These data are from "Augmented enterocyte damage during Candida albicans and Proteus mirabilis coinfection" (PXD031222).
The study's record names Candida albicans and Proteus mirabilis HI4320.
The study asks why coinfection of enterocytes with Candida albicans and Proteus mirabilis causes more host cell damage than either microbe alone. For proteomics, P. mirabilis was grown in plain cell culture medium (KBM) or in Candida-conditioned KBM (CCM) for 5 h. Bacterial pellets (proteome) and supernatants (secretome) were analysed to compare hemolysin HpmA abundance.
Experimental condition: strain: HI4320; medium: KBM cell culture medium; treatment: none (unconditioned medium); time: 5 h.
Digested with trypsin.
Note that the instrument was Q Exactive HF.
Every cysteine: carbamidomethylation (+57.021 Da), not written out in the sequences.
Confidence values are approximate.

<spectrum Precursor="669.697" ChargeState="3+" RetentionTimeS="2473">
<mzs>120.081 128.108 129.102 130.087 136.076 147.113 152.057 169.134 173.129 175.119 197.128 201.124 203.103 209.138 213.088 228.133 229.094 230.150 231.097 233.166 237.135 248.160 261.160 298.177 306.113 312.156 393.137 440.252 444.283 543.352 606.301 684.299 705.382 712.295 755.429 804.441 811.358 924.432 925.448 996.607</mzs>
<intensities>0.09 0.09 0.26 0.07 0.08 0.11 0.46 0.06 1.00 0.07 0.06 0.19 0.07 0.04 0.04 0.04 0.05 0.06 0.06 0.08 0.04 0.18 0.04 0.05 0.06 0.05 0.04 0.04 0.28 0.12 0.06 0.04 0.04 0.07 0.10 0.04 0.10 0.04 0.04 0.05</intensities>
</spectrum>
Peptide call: TVTENTEHVIKPDVPVTK 0.90
Chemical formula: C88H147N23O30
From protein: Sec-independent protein translocase protein TatB (tatB, B4EWD3)
Location: 143-160
Ions assigned: 173.129 [a2], 444.283 [y4], 129.102 [y1-H2O], 201.124 [b2], 248.160 [y2], 543.352 [y5], 147.113 [y1], 755.429 [y7], 203.103 [TE-CO internal], 130.087 [y1-NH3], 169.134 [VP-CO internal], 197.128 [VP internal], 231.097 [TE internal], 230.150 [y2-H2O], 298.177 [PVT internal], 312.156 [PDV internal], 996.607 [y9], 213.088 [PD internal], 237.135 [HV internal], 440.252 [KPDV internal], 209.138 [HV-CO internal]